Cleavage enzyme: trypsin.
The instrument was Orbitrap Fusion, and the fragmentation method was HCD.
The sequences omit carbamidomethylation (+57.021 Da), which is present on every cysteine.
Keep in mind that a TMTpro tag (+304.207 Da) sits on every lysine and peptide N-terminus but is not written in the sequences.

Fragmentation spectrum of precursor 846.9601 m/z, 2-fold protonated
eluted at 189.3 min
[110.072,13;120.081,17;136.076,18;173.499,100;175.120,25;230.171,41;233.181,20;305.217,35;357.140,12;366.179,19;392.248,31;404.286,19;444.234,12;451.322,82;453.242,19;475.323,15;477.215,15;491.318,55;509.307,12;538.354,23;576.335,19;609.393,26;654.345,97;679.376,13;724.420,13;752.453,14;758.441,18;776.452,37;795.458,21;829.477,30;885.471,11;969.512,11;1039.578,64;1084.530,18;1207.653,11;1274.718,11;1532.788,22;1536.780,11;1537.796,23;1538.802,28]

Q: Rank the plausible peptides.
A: {"SFDPFADASK": "very high"}

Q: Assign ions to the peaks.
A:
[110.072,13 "unassigned";120.081,17 "Imm-F";136.076,18 "unassigned";173.499,100 "unassigned";175.120,25 "unassigned";230.171,41 "unassigned";233.181,20 "unassigned";305.217,35 "tag ion";357.140,12 "unassigned";366.179,19 "unassigned";392.248,31 "b1";404.286,19 "unassigned";444.234,12 "unassigned";451.322,82 "y1";453.242,19 "unassigned";475.323,15 "unassigned";477.215,15 "unassigned";491.318,55 "unassigned";509.307,12 "unassigned";538.354,23 "y2";576.335,19 "unassigned";609.393,26 "y3";654.345,97 "b3";679.376,13 "unassigned";724.420,13 "y4";752.453,14 "unassigned";758.441,18 "unassigned";776.452,37 "unassigned";795.458,21 "y5";829.477,30 "unassigned";885.471,11 "unassigned";969.512,11 "b6";1039.578,64 "y7";1084.530,18 "b7";1207.653,11 "unassigned";1274.718,11 "unassigned";1532.788,22 "unassigned";1536.780,11 "unassigned";1537.796,23 "unassigned";1538.802,28 "unassigned"]

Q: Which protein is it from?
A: Eukaryotic translation initiation factor 1 (Eif1, P48024), residues 9 to 18.